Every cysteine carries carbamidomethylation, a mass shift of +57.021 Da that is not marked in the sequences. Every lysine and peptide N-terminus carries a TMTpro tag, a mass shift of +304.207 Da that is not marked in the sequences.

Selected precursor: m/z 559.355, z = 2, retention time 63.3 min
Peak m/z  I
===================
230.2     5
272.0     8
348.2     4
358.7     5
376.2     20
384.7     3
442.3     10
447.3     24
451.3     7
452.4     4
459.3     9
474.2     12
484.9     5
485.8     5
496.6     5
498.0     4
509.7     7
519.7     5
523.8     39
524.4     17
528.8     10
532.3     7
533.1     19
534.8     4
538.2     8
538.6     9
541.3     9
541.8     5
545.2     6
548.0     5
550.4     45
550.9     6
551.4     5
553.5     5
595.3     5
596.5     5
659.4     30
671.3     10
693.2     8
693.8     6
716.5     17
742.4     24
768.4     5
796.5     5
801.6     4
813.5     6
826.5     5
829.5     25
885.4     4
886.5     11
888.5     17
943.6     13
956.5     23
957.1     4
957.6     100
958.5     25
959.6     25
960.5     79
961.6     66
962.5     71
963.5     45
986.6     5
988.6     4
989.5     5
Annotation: y5++ = 230.2; a1 = 348.2; b1 = 376.2; y5-NH3 = 442.3; b2 = 447.3; y5 = 459.3; a3 = 532.3; y6-NH3 = 541.3; prec-H2O++ = 550.4; b4 = 659.4; y7 = 671.3; b5 = 716.5; y8 = 742.4; a6 = 801.6; b6 = 829.5; b7 = 886.5; b8 = 943.6
Top candidate: AALVGLGGR
Confidence: 99%
Molecular formula: C43[13C]7H89N13[15N]2O13
Monoisotopic mass: 1116.6940 Da
Explained intensity: 27%
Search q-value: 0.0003
Species: Streptomyces formicae

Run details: Sampled organism(s): Streptomyces formicae. Experimental condition: material: whole-cell biomass; medium: SFM agar; time: 5 days growth. Protein digestion was performed with trypsin. Instrument = Orbitrap Eclipse; fragmentation = CID. Low-resolution MS/MS; allow 0.5 m/z on fragment masses.